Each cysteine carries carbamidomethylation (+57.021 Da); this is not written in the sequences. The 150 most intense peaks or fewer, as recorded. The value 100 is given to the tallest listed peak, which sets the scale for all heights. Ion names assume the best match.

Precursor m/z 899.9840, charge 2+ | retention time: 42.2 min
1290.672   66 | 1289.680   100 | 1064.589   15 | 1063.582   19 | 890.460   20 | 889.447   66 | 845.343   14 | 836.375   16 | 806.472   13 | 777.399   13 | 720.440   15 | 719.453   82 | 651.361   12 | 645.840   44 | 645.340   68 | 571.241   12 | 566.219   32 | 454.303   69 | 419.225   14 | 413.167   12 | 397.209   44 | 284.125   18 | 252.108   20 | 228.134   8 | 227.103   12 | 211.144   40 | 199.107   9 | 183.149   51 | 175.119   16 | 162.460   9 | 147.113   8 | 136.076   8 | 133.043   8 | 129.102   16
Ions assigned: 1289.680 (y13) | 719.453 (y7) | 454.303 (y4) | 645.340 (y13^2) | 183.149 (int. IP-28) | 397.209 (b4) | 645.840 (y13^2 iso1) | 211.144 (int. IP) | 1063.582 (y11) | 284.125 (int. PEG) | 129.102 (y1-18) | 1064.589 (y11 iso1) | 806.472 (y8) | 571.241 (int. PEGEAS) | 227.103 (int. PE) | 413.167 (int. PEGE) | 199.107 (int. PE-28) | 147.113 (y1)
Match: ADIPLPEGEASPPAPPLK
P(correct): 85%
Modified residues: none
Elemental formula: C82H131N19O26
Theoretical neutral mass: 1797.9513 Da
Error: +1.2 ppm
Matched intensity: 65%
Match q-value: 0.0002
From protein: V-type proton ATPase 116 kDa subunit a 2 (Atp6v0a2, P15920)
Precursor neutral mass: 1797.953 Da
Order not shown by the fragments: A1-P4, P6-E7, G8-A10, P12-A14, P15-L17

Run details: The sample was obtained from Mus musculus. EVs isolated from conditioned media of GAN-KP cells; proteins analysed by LC-MS/MS on a Q Exactive and searched against SwissProt Mus musculus. The sample: strain: GAN-KP gastric cancer cells; material: extracellular vesicles from conditioned medium. The digestion used trypsin. Acquired on Q Exactive.